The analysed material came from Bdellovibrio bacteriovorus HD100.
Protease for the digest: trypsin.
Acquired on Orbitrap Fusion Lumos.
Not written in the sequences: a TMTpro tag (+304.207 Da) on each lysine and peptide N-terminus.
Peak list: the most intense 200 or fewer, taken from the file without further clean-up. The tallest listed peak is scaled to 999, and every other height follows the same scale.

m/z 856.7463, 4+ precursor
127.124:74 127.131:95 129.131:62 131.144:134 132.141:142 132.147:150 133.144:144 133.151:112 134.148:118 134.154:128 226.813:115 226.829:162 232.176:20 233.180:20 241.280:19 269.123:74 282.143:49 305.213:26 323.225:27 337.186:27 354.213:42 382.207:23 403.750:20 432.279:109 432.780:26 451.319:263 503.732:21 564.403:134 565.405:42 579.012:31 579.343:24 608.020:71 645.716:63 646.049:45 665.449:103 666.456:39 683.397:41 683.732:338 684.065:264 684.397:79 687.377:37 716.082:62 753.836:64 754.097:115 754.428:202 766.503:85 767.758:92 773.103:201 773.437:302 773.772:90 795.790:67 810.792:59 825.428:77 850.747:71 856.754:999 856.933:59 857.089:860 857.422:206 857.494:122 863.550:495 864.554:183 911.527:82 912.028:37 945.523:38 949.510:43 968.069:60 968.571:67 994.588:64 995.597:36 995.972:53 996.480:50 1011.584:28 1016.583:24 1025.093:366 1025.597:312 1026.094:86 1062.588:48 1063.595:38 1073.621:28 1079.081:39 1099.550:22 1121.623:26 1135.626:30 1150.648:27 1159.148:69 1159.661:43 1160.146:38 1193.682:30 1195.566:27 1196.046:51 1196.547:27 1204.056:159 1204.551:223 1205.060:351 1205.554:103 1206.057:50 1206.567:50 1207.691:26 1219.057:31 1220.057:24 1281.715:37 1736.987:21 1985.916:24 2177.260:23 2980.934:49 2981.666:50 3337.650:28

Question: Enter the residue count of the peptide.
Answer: It contains 20 residues.

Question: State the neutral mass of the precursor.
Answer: Evaluating 4 × (m/z − 1.00728) gives 3422.956 Da.

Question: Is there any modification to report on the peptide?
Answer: The answer is no.

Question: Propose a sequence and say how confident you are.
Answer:
1. KDKYGTESLNPNGLMPTTLK, probability 99%

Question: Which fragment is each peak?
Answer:
127.12: reporter ion
127.13: reporter ion
129.13: reporter ion
131.14: reporter ion
132.14: reporter ion
132.15: reporter ion
133.14: reporter ion
133.15: reporter ion
134.15: reporter ion
134.15: reporter ion
269.12: int. PNG
305.21: tag ion
382.21: int. PNGL
432.28: y(5)(2+)
432.78: y(5)(2+)+i
451.32: y(1)
564.40: y(2)
565.41: y(2)+i
579.01: b(7)(3+)
579.34: b(7)(3+)+i
608.02: b(8)(3+)
645.72: b(9)(3+)
646.05: b(9)(3+)+i
665.45: y(3)
666.46: y(3)+i
683.73: b(10)(3+)
684.07: b(10)(3+)+i
684.40: b(10)(3+)+2i
716.08: b(11)(3+)
754.10: b(12)(3+)
754.43: b(12)(3+)+i
766.50: y(4)
773.10: b(13)(3+)
773.44: b(13)(3+)+i
773.77: b(13)(3+)+2i
810.79: b(14)(3+)
863.55: y(5)
864.55: y(5)+i
911.53: b(8)(2+)
912.03: b(8)(2+)+i
968.07: b(9)(2+)
968.57: b(9)(2+)+i
994.59: y(6)
995.60: y(6)+i
1016.58: b(10)-NH3(2+)
1025.09: b(10)(2+)
1025.60: b(10)(2+)+i
1026.09: b(10)(2+)+2i
1073.62: b(11)(2+)
1159.15: b(13)(2+)

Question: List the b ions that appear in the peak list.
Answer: b7, b8, b9, b10, b11, b12, b13 and b14.

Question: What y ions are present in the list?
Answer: y1, y2, y3, y4, y5 and y6.

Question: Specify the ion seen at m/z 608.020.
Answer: The signal at m/z 608.020 is annotated b(8)(3+): the first 8 residues (KDKYGTES), charge 3+.

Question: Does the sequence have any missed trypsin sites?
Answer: Count: 2. Location: after K1 and K3.